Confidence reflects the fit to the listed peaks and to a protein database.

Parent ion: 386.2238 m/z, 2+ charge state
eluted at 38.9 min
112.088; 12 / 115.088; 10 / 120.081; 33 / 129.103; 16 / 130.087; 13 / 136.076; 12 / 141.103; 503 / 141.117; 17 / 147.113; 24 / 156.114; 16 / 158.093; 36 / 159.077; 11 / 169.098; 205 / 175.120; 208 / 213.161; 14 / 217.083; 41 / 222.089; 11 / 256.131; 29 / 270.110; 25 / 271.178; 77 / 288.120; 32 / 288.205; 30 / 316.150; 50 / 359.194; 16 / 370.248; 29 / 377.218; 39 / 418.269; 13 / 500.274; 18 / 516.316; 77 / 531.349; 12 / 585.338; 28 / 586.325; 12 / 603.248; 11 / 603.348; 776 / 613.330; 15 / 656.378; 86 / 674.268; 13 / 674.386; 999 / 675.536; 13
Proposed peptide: PASEVLR
Estimated confidence: very strong, 99%
Molecular formula: C33H58N10O11
Calculated monoisotopic mass: 770.4287 Da
Mass error: +5.7 ppm
Backbone bonds with an ion: 5 of 6
Protein match: Acetolactate synthase small subunit, mitochondrial (ILV6, P25605)
Taxon: Saccharomyces cerevisiae
Precursor neutral mass: 770.433 Da
Peak assignments:
y1 175.120
y2 288.205
y4 516.316
y5 603.348
y6 674.386
b2 169.098
b3 256.131
y1-NH3 158.093
y2-NH3 271.178
y3-NH3 370.248
y5-H2O 585.338
y5-NH3 586.325
y6-H2O 656.378
a2 141.103
p-H2O²⁺ 377.218
int AS 159.077
int VL 213.161
int SE 217.083
int ASE-H2O 270.110
int ASE 288.120
int SEV 316.150
imm R-NH3 112.088

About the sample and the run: Source species: Saccharomyces cerevisiae. The study screens AMPylated (and phosphorylated) proteins in yeast mitochondria from wild-type cells and cells lacking the SelO-family AMPylase Fmp40. Percoll-purified mitochondria from both strains were analysed label-free, alongside Trx3-myc pull-downs from both backgrounds. A role for Atp16 serine 29 modification in ATP synthase coupling was then tested with point mutants. Conditions of this sample: material: mitochondria; genotype: wild type; method: Orbitrap Exploris 480, DDA positive mode. Protease used: trypsin. The fragments were produced by HCD.